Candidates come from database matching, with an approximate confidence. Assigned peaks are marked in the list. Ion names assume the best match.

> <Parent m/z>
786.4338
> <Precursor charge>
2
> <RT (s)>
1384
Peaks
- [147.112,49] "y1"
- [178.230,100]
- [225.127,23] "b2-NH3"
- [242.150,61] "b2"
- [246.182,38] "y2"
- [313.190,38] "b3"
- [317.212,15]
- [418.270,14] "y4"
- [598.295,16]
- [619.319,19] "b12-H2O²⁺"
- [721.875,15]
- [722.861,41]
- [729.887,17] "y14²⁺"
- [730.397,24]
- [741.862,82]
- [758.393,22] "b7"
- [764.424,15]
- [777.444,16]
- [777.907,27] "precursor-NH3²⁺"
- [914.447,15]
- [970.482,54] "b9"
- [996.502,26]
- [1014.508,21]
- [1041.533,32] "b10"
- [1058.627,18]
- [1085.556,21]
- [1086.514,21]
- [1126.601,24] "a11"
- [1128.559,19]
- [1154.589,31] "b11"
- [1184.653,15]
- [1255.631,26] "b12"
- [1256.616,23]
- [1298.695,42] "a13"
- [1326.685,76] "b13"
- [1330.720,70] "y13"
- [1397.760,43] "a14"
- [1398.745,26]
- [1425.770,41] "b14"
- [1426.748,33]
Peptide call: IQAMASRPDALTAVK
ID confidence: 0.99
Mods: none
Molecular formula: C67H118N20O21S
Monoisotopic mass: 1570.8501 Da
Share of listed intensity explained: 57%
Backbone bonds with an ion: 10 of 14
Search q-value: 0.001
Protein: Uncharacterized protein (I4F81_002967, A0ACC3BR16)
Position in protein: 866-880
Stretches of unproven order: M4-R7, P8-D9

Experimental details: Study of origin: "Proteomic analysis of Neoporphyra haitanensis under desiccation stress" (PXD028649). The specimen is from Pyropia haitanensis. Sample details: material: thalli; treatment: desiccation to 5% relative water content. The enzyme used for digestion was trypsin. The spectra come from Orbitrap Fusion Lumos, and fragmentation was by HCD.